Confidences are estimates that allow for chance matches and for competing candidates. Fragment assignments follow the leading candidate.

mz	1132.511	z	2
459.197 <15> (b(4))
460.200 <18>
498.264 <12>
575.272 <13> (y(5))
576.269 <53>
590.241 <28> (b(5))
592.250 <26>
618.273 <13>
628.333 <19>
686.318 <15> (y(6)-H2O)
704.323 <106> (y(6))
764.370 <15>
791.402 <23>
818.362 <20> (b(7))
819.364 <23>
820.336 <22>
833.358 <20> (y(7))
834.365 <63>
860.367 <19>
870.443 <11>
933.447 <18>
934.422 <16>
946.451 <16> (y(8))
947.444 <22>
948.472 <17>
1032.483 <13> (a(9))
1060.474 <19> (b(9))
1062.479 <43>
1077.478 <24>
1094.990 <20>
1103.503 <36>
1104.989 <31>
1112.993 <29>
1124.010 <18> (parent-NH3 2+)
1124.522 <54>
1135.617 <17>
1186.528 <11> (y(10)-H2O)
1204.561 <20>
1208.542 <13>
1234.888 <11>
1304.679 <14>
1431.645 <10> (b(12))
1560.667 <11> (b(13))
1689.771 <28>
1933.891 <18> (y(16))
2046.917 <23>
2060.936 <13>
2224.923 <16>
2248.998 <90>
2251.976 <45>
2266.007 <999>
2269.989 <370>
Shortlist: {"MAQQMLDLEEQ(deam)LEEEEAAR": 0.45, "MAQQMLDLEEQLEEEEAAR via the M+1 peak": 0.40}
Either deamidation, or the instrument picked a heavier isotope.
From protein: Myosin-11 (Myh11, O08638)
Residues: 948-966
Species: Mus musculus
Measured neutral mass: 2263.007 Da

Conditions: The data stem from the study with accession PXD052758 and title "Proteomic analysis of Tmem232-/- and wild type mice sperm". The material is from Mus musculus. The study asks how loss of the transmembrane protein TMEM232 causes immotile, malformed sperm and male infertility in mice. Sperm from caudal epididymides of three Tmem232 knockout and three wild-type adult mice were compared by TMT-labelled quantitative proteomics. Sample details: material: sperm from caudal epididymis; time: 8 weeks old; multiplexed genotypes: Tmem232 knockout and wild type. Digestion was done with trypsin. The spectra were recorded on timsTOF Pro. Processing: isotope clusters collapsed and converted to charge 1; other peaks left as measured.